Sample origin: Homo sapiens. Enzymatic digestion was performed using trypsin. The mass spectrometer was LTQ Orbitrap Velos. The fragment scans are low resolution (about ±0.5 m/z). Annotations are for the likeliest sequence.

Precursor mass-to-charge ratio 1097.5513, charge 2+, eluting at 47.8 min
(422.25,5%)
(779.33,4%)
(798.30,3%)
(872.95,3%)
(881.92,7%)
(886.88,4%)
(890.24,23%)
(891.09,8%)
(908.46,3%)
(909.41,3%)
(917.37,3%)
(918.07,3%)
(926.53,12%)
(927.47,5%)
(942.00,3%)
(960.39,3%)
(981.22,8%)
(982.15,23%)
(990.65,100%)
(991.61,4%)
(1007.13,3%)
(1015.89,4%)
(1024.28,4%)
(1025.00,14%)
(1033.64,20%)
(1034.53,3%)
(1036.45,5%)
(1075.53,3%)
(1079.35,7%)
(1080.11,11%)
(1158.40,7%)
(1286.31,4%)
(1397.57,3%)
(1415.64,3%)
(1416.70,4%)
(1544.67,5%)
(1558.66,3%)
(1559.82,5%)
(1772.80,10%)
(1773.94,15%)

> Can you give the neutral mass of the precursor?
With 1.00728 as the proton mass, (m/z − 1.00728) × 2 = 2193.088 Da.

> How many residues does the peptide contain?
18 residues in total.

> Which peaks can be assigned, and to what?
y3 (422.25), y6 (779.33), y8 (1036.45), y16^2 (990.65), b7 (798.30), b8 (926.53), b10 (1158.40), b12 (1415.64), b13 (1544.67), b15 (1772.80), b15^2 (886.88), b16^2 (960.39), b8-NH3 (909.41), b12-H2O (1397.57), y14^2 or y7-H2O (890.24), b8 iso1 (927.47)

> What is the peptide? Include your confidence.
1. VDAENRLQTMKEELDFQK | 99%

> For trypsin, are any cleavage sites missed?
Number missed: 2, directly after R6 and K11.

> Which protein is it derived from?
Prelamin-A/C (LMNA, P02545), residues 191 to 208.

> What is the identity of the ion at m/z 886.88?
m/z 886.88 is assigned as b15^2, that is, the first 15 residues (VDAENRLQTMKEELD), charge 2+.